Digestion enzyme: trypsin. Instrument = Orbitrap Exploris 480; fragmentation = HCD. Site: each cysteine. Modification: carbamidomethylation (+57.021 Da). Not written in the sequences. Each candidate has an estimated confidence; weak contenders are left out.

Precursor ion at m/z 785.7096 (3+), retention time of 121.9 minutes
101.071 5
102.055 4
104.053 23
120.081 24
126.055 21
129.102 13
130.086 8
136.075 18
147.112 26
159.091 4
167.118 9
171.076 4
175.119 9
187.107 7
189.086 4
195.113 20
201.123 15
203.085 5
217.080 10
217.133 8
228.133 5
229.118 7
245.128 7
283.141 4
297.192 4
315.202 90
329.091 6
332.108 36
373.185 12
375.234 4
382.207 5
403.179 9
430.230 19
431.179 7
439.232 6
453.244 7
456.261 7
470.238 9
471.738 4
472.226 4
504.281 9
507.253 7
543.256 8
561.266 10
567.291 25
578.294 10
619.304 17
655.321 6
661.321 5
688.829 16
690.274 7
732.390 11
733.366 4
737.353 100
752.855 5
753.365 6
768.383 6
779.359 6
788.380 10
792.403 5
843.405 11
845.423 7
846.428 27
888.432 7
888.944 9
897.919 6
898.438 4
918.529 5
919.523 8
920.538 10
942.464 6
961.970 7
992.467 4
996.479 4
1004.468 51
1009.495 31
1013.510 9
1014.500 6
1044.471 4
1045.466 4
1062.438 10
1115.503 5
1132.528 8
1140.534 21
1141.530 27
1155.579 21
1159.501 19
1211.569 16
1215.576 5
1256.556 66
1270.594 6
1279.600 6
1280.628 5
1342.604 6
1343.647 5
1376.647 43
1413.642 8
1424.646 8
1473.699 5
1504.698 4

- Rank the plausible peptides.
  {"EVFNAPGAGVAMAMYNLDESIR": "almost certain, 99%"}

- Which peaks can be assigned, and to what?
  102.055 [a1], 104.053 [Imm-M], 120.081 [Imm-F], 136.075 [Imm-Y], 175.119 [y1], 201.123 [a2], 228.133 [int AGV], 229.118 [b2], 283.141 [int NAP], 332.108 [int DES], 375.234 [y3], 382.207 [int PGAGV], 453.244 [int PGAGVA], 504.281 [y4], 543.256 [b5-H2O], 561.266 [b5], 619.304 [y5], 732.390 [y6], 843.405 [b9], 846.428 [y7], 897.919 [y17²⁺], 942.464 [b10], 992.467 [y8-NH3], 996.479 [b11-NH3], 1009.495 [y8], 1013.510 [b11], 1140.534 [y9], 1141.530 [y9 M+1], 1211.569 [y10], 1215.576 [b13], 1342.604 [y11], 1413.642 [y12]